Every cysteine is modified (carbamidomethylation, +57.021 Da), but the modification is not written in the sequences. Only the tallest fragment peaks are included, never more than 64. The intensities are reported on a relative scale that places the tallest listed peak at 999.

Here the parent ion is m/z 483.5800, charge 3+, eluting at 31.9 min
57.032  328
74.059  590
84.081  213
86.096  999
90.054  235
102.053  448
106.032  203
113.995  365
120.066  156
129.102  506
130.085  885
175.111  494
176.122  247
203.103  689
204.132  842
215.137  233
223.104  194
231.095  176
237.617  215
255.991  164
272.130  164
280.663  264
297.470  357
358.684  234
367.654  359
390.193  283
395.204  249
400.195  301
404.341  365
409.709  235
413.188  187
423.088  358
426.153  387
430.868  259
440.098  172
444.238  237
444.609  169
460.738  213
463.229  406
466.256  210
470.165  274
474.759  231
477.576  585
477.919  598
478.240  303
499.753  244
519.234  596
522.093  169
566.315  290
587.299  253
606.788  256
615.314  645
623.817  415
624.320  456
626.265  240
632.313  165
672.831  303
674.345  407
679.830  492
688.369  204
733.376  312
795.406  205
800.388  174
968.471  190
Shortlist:
1. TTDRIETLEADGK (secure)
Modified residues: none; Theoretical neutral mass: 1447.7155 Da; Precursor error: +1.9 ppm; Cleavages seen: 10 of 12; Neutral mass: 1447.718 Da; Order taken from the database: D3-R4, A10-D11
Labelled peaks: y(1)(2+) = 74.059, Imm-K-NH3 = 84.081, Imm-L/I = 86.096, Imm-E = 102.053, y(1)-H2O = 129.102, y(1)-NH3 = 130.085, a(2) = 175.111, b(2) = 203.103, y(2) = 204.132, TL internal = 215.137, ET internal = 231.095, b(4)(2+) = 237.617, DR internal = 272.130, b(6)(2+) = 358.684, y(4) = 390.193, b(7)-H2O(2+) = 400.195, p-H2O(3+) = 477.576, y(5) = 519.234, b(5) = 587.299, y(11)-NH3(2+) = 615.314, y(11)(2+) = 623.817, y(11)(2+) 13C = 624.320, y(6) = 632.313, y(12)(2+) = 674.345, y(7) = 733.376, b(7)-NH3 = 800.388

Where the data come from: The origin of the sample is Haloferax mediterranei ATCC 33500. The sample: strain: R-4 (ATCC 33500); material: membrane fraction (detergent micelles); genotype: wild type; treatment: anaerobic with 50 mM nitrate (denitrifying); time: 6 days anaerobic incubation; medium: 20% salt water with 0.5% yeast extract; extract: Triton X-100 solubilised membrane proteins; method: reversed-phase peptide LC, positive ESI QTOF, Auto MS/MS. enzyme=trypsin. Dissociation method: CID.